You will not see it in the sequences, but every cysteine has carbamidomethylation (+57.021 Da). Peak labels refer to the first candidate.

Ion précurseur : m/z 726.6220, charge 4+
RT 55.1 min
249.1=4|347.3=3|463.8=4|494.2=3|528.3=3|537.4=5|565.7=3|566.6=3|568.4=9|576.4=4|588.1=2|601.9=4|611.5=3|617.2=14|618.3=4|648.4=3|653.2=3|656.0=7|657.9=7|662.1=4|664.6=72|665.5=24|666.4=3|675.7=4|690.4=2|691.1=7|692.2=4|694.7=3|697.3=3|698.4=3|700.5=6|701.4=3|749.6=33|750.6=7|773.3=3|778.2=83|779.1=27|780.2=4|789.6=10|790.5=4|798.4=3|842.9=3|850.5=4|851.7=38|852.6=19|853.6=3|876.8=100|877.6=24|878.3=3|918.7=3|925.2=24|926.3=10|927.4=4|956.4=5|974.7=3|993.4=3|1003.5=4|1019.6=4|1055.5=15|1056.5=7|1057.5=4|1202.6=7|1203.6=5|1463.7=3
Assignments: 664.6 (y11²⁺), 749.6 (y13²⁺ +GI), 778.2 (y14²⁺ +G), 851.7 (y15²⁺ +F), 568.4 (y15³⁺), 925.2 (y16²⁺ +F), 617.2 (y16³⁺), 974.7 (y17²⁺ +V), 876.8 (y23³⁺), 537.4 (b4), 697.3 (b5 +C), 798.4 (b6 +T), 956.4 (b8 +TG), 1055.5 (b9 +V), 1202.6 (b10 +F), 1463.7 (b13 +FGG), 249.1 (a2), 1056.5 (b9 isotope), 1203.6 (b10 isotope)
Leading candidate: YLPYCTTGVFFGGIPEDENVKQLKK (prob. 99%)
Modifications: only the fixed ones | Elemental formula: C134H203N31O39S | Precursor mass error: +0.5 ppm | Matched intensity: 63% | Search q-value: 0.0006 | Organism: Trypanosoma cruzi | Order not shown by the fragments: Y1-L2, P3-Y4, T7-G8, P15-K25

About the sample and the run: organism=Trypanosoma cruzi Dm28c. Sample conditions: strain: Dm28c; treatment: pull-down bait TcSub2. Digested with trypsin. Note that the instrument was LTQ Orbitrap XL ETD. Expect fragment mass errors of up to 0.5 m/z.